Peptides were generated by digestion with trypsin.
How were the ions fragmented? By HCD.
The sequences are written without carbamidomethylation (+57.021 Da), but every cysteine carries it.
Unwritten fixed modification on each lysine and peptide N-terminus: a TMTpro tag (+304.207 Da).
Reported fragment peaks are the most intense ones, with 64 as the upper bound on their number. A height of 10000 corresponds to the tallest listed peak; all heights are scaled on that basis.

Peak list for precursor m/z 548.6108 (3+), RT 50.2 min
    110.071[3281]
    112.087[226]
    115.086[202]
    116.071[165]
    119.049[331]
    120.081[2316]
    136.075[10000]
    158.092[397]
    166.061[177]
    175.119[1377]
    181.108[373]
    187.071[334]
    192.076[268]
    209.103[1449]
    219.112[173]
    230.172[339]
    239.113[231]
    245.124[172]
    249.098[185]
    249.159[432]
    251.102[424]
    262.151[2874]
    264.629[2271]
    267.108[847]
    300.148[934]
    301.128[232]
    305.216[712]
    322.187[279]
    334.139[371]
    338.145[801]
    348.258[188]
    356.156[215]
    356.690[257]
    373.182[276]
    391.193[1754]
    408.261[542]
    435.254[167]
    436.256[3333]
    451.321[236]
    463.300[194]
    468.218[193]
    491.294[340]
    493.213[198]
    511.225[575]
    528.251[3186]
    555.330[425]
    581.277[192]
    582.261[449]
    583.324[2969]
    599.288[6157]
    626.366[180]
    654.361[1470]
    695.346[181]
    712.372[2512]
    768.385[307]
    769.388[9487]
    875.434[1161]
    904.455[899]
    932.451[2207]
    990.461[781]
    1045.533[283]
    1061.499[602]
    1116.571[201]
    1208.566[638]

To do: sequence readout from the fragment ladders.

Converting the precursor at m/z 548.6108 (3+) to neutral mass gives 1642.811 Da.

The y series is read from the C-terminus and starts from water plus a proton (19.018):
y1 175.119: +156.101 = R
y2 262.151: +87.032 = S
y3 391.193: +129.042 = E
y4 528.251: +137.058 = H
y5 599.288: +71.037 = A
y6 712.372: +113.084 = L/I
y7 875.434: +163.062 = Y
y8 990.461: +115.027 = D
y9 1061.499: +71.038 = A
y10 1208.566: +147.067 = F
MH+ minus the last y ion: 435.25 = M with the terminal +304.21

We read the b series from the N-terminus, starting from a proton (1.007):
b1 436.256: +435.249 = M with the terminal +304.21
b2 583.324: +147.068 = F
b3 654.361: +71.037 = A
b4 769.388: +115.027 = D
b5 932.451: +163.063 = Y
b6 1045.533: +113.082 = L/I
b7 1116.571: +71.038 = A

MFADYLAHESR matches; calculated mass 1642.810 Da. The mass differences alone cannot distinguish L from I.

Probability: 99%
Peaks accounted for: {"y1": 175.12, "y2": 262.15, "y3": 391.19, "y4": 528.25, "y4++": 264.63, "y5": 599.29, "y5++": 300.15, "y6": 712.37, "y6++": 356.69, "y7": 875.43, "y8": 990.46, "y9": 1061.50, "y10": 1208.57, "b1": 436.26, "b2": 583.32, "b3": 654.36, "b4": 769.39, "b5": 932.45, "b6": 1045.53, "b7": 1116.57, "y1-NH3": 158.09, "y2-NH3": 245.12, "y3-H2O": 373.18, "y4-NH3": 511.23, "y5-H2O": 581.28, "y5-NH3": 582.26, "y6-NH3": 695.35, "a1": 408.26, "a2": 555.33, "a3": 626.37, "a5": 904.46, "internal AH-CO": 181.11, "internal AD": 187.07, "internal AH": 209.10, "internal FA": 219.11, "internal HE-CO": 239.11, "internal HE-H2O": 249.10, "internal HE": 267.11, "internal LAH": 322.19, "internal FAD": 334.14, "internal AHE": 338.15, "immonium H": 110.07, "immonium R-NH3": 112.09, "immonium F": 120.08, "immonium Y": 136.08, "cleaved tag": 305.22}